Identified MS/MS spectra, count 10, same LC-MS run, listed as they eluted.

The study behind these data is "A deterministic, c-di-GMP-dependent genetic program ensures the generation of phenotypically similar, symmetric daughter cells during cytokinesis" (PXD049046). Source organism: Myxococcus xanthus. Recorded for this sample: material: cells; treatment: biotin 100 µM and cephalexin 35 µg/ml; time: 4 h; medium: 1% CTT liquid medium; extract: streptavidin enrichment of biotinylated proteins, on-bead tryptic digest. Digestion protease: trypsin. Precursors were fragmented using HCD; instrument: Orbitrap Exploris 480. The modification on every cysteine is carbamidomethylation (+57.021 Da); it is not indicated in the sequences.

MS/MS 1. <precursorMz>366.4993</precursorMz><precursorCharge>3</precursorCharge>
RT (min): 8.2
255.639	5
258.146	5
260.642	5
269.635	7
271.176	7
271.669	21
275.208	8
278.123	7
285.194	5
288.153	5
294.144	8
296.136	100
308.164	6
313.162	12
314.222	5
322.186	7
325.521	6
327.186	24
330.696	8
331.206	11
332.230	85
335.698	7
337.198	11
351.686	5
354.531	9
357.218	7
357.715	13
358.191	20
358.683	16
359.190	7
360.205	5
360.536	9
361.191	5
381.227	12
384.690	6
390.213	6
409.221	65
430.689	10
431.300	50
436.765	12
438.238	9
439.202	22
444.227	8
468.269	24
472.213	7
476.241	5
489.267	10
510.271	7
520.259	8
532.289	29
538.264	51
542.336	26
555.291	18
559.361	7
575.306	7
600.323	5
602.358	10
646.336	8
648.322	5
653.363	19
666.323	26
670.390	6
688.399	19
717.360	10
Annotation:
258.146  y2-17
288.153  y4^2
359.190  y6^2
430.689  y7-17^2
438.238  y3
439.202  y7^2
646.336  y5
First choice: GYCAAHYQK
Conf.: good, 90%
Error: +0.1 ppm; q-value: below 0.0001; Measured neutral mass: 1096.476 Da

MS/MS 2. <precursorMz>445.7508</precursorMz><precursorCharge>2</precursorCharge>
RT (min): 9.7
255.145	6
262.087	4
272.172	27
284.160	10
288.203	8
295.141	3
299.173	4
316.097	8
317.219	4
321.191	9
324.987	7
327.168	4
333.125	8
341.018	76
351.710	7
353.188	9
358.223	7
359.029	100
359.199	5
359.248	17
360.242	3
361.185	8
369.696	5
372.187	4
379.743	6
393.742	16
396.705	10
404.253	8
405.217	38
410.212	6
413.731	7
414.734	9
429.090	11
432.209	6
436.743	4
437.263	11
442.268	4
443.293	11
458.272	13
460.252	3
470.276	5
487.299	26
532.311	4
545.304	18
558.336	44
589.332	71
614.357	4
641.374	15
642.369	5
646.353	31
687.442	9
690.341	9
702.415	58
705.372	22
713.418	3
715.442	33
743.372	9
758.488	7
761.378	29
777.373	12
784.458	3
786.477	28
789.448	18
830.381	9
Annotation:
284.160  b3-18
317.219  y3
351.710  y7^2
404.253  y4
436.743  precursor-18^2
532.311  y5
589.332  y6
702.415  y7
789.448  y8
First choice: TSLGQSVAK
Conf.: firm, 99%
Error: +0.2 ppm; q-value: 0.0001; Measured neutral mass: 889.487 Da
Probable co-eluting peptide: ANM(+15.99)AQAIR, 2+, precursor 445.73. Ions: y2 288.203, b3 333.125, y4 487.299, y5 558.336, y6 705.372

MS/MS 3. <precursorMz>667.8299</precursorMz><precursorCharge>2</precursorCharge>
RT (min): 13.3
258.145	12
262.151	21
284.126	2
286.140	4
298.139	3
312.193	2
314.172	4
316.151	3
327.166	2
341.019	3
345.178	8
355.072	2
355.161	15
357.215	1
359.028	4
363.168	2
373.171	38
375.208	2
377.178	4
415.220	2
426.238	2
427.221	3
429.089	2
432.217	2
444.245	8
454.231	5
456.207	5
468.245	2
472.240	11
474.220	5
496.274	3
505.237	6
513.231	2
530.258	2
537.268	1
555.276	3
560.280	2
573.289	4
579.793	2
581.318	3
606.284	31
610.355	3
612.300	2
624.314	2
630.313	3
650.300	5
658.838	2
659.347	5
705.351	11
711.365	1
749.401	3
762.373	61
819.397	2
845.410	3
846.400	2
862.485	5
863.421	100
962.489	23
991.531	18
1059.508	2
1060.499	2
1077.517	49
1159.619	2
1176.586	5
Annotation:
258.145  b3
262.151  y2
286.140  internal-AVD
298.139  internal-DVT-18
314.172  internal-VDV
316.151  internal-DVT
345.178  a4
355.161  b4-18
357.215  internal-VTGV
373.171  b4
377.178  y3
415.220  internal-VDVT
432.217  y8^2
444.245  a5
454.231  b5-18
472.240  b5
505.237  y4
530.258  y10-18^2
555.276  b6-18
573.289  b6
579.793  y11-18^2
606.284  y5
612.300  b7-18
624.314  y12^2
630.313  b7
705.351  y6
711.365  b8-18
762.373  y7
845.410  y8-18
846.400  y8-17
863.421  y8
962.489  y9
1059.508  y10-18
1060.499  y10-17
1077.517  y10
1176.586  y11
First choice: SAVDVTGVTQDSR
Conf.: firm, 99%
Error: -1.6 ppm; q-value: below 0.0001; Measured neutral mass: 1333.645 Da

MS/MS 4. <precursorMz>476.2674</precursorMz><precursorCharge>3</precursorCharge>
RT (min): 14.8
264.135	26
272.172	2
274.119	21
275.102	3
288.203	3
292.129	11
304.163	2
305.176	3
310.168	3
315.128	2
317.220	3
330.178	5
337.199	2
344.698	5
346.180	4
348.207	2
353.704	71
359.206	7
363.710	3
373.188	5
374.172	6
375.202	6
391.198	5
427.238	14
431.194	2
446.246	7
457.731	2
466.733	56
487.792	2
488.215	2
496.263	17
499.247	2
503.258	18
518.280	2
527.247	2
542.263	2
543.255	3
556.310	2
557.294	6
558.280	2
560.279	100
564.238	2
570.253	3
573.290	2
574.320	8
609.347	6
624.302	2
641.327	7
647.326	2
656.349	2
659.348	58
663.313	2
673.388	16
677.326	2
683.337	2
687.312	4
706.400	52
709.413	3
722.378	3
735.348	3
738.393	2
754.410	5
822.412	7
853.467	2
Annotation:
317.220  y3
337.199  y6^2
427.238  b9^2
556.310  y5-18
557.294  y5-17
574.320  y5
624.302  b7-17
641.327  b7
673.388  y6
754.410  b8
853.467  b9
First choice: VKPDGSGIVQEGLK
Conf.: good, 90%
Error: -1.7 ppm; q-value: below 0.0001; Measured neutral mass: 1425.780 Da
Probable co-eluting peptide: VFPLHSPR, 2+, precursor 476.77. Ions: y2 272.172, y3 359.206, y4 496.263, y5 609.347, y6 706.400

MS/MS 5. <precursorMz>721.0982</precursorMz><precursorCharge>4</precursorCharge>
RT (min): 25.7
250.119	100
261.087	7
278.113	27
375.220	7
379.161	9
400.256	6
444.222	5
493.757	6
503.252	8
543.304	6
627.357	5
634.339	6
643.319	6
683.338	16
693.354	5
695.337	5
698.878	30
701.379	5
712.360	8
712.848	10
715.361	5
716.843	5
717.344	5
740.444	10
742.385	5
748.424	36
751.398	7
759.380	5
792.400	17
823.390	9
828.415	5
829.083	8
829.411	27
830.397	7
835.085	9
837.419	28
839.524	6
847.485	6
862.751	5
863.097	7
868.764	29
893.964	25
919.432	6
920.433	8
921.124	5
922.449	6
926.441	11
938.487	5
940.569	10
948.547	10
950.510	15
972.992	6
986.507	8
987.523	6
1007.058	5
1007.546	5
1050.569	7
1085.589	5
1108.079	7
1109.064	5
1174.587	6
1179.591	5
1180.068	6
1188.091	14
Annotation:
250.119  a2
261.087  b2-17
278.113  b2
375.220  y3
379.161  b3
503.252  internal-PYIE
543.304  y9^2
634.339  y5-17
716.843  precursor-17^4
742.385  y13-18^2
748.424  y6
751.398  y13^2
792.400  y21^3
828.415  y15-18^2
835.085  y22^3
837.419  y15^2
847.485  y7
868.764  y23^3
893.964  y16^2
948.547  y8
950.510  y17^2
1007.058  y18^2
1050.569  y19^2
1085.589  y9
1108.079  y20^2
1179.591  y21-17^2
1188.091  y21^2
First choice: NYTQCDSLLLGDKCGAHTVPYIEVK
Conf.: firm, 99%
Error: -5.2 ppm; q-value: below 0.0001; Measured neutral mass: 2880.364 Da

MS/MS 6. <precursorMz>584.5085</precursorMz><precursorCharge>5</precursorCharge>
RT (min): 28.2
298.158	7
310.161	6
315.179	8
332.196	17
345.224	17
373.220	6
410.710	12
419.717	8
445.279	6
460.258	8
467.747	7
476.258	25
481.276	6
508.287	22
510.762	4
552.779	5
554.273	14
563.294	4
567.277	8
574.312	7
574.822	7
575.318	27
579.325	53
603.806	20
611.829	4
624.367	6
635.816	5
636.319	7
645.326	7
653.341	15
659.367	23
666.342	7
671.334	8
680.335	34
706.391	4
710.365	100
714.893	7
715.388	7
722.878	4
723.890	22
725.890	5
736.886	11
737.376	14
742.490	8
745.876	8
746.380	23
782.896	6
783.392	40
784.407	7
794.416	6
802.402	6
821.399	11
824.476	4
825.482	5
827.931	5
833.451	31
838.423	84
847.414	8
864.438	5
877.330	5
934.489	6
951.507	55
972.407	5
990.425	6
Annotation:
445.279  y5
481.276  y9^2
552.779  b9^2
554.273  b5-18
574.312  y10^2
635.816  b11-18^2
636.319  b11-18^2 M+1
653.341  b17^3
659.367  y12^2
671.334  b12-18^2
680.335  b12^2
714.893  y13-18^2
715.388  y13-17^2
723.890  y13^2
736.886  b13^2
821.399  b15-17^2
833.451  y8
847.414  b7
First choice: ARQESQFKEPSALEGLWKPYQGGALK
Conf.: good, 90%
Error: -0.9 ppm; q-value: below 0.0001; Measured neutral mass: 2917.506 Da
Probable co-eluting peptide: AFLQMAYGLR, 2+, precursor 585.31. Ions: b3 332.196, y3 345.224, b4 460.258, y4 508.287, y5 579.325, y6 710.365, y7 838.423, y8 951.507

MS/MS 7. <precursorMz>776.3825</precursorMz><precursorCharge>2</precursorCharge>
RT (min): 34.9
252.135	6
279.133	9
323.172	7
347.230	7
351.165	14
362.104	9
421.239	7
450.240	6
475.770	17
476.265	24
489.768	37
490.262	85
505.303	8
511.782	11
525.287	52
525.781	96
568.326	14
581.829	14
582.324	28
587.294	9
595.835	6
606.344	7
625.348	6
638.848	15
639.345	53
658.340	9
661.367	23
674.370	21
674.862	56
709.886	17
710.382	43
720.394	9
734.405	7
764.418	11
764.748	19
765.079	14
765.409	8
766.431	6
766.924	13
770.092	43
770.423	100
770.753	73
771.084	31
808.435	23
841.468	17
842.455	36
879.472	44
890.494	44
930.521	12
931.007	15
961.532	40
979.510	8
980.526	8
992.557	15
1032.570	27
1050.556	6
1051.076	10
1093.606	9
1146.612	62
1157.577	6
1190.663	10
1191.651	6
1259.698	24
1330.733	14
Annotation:
362.104  b3
595.835  y10^2
661.367  y5
808.435  y6
879.472  y7
992.557  y8
1093.606  y9
1190.663  y10
First choice: MDDPTIAFPLFER
Conf.: good, 90%
Error: +4.2 ppm; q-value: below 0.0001; Measured neutral mass: 1550.750 Da
Probable co-eluting peptide: QPAAVHALAHAINAALGNTGTTVK, 3+, precursor 776.09. Ions: y3 347.230, y6 606.344, y7 720.394, y9 890.494, y10 961.532, y11 1032.570, y12 1146.612, y13 1259.698, y14 1330.733

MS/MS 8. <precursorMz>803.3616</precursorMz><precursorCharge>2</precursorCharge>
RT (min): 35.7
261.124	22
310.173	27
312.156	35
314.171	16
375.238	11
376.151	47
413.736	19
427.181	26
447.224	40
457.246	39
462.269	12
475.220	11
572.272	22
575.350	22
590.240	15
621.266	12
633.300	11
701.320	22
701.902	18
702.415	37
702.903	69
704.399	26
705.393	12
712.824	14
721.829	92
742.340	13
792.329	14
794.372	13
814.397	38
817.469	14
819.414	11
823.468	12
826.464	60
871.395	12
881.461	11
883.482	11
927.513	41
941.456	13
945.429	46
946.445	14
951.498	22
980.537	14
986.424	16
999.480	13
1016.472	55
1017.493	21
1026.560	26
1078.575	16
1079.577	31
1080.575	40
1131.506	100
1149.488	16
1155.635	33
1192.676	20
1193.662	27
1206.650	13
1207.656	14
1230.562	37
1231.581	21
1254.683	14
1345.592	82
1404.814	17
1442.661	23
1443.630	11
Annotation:
261.124  b2
310.173  y2
312.156  internal-PDV
376.151  b3
427.181  internal-PDVD
447.224  a4
457.246  y3
475.220  b4
572.272  y4
590.240  b5
701.320  y5
712.824  y12-18^2
721.829  y12^2
792.329  b7
814.397  y6
945.429  y7
1016.472  y8
1131.506  y9
1149.488  b10
1230.562  y10
1345.592  y11
1442.661  y12
First choice: YPDVDAMLEDFYK
Conf.: firm, 99%
Error: +1.1 ppm; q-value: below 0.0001; Measured neutral mass: 1604.709 Da
Probable co-eluting peptide: ETVLDHAFLSSPEYLELSSLR, 3+, precursor 802.74. Ions: y3 375.238, y4 462.269, y5 575.350, y6 704.399, y8 980.537

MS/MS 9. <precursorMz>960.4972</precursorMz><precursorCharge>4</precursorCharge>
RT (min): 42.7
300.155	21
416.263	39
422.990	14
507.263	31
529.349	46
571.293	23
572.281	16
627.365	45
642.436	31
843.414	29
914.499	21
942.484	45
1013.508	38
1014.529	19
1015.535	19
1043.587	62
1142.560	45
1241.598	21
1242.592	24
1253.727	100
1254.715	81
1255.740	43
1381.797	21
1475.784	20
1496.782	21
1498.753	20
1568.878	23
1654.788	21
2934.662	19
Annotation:
300.155  internal-IEG
416.263  y4
507.263  b9^2
529.349  y5
627.365  y12^2
642.436  y6
843.414  b7
914.499  y17^2
942.484  b8
1013.508  b9
1043.587  y10
1142.560  b10
1253.727  y12
1381.797  y13
1496.782  y14
1498.753  y28^2
First choice: RQQMIEGVAEVDDQLGELFLADQPISNEALIAAVR
Conf.: good, 90%
Error: +0.7 ppm; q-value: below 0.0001; Measured neutral mass: 3837.960 Da

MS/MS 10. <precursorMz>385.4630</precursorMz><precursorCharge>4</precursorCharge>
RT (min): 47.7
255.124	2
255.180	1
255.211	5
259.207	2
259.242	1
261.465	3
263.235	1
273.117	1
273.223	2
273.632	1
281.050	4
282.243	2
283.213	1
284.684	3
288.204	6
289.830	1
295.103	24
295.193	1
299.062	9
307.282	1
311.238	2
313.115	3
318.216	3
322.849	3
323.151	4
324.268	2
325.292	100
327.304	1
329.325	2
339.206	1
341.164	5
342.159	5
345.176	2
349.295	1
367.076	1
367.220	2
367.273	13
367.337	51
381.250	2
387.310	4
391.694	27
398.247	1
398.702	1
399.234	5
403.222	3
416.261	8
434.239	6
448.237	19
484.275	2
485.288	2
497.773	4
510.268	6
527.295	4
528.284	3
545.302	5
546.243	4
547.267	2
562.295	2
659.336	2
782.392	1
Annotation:
261.465  b6^3
288.204  y2
391.694  b6^2
399.234  y3-17
416.261  y3
448.237  b7^2
497.773  b8^2
527.295  y4-18
528.284  y4-17
545.302  y4
562.295  b9^2
782.392  b6
First choice: VHHRHDLVEQLR
Conf.: good, 90%
Error: +0.2 ppm; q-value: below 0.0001; Measured neutral mass: 1537.823 Da